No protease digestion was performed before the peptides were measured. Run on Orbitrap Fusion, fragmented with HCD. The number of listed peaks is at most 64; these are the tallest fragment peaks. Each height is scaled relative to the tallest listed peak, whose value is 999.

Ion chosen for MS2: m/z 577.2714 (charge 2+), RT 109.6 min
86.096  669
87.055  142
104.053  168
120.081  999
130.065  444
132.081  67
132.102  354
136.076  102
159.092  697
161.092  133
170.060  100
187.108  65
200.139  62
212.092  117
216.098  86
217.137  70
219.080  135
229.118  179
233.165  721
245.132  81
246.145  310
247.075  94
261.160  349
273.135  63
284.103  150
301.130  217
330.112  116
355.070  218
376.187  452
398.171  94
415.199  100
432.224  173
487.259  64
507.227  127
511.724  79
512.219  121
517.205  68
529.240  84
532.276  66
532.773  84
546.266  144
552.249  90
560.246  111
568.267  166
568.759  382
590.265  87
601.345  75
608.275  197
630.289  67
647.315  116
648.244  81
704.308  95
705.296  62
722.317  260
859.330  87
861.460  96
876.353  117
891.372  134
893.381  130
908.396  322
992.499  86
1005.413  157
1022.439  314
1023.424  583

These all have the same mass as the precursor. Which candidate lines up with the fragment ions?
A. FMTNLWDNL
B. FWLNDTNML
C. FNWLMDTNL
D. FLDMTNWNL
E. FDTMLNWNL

D

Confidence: confident
Fragment ions: 86.096 = imm. L/I, 87.055 = imm. N, 104.053 = imm. M, 120.081 = imm. F, 132.102 = y1, 159.092 = imm. W, 216.098 = internal TN, 219.080 = internal DM-CO, 229.118 = y2-NH3, 233.165 = a2, 246.145 = y2, 247.075 = internal DM, 261.160 = b2, 273.135 = internal NW-CO, 301.130 = internal NW, 376.187 = b3, 415.199 = y3-NH3, 432.224 = y3, 507.227 = b4, 529.240 = y4-NH3, 546.266 = y4, 568.267 = parent-H2O^2, 568.759 = parent-NH3^2, 590.265 = b5-H2O, 608.275 = b5, 630.289 = y5-NH3, 647.315 = y5, 704.308 = b6-H2O, 705.296 = b6-NH3, 722.317 = b6, 876.353 = y7-NH3, 891.372 = b7-NH3, 893.381 = y7, 908.396 = b7, 1005.413 = b8-NH3, 1022.439 = b8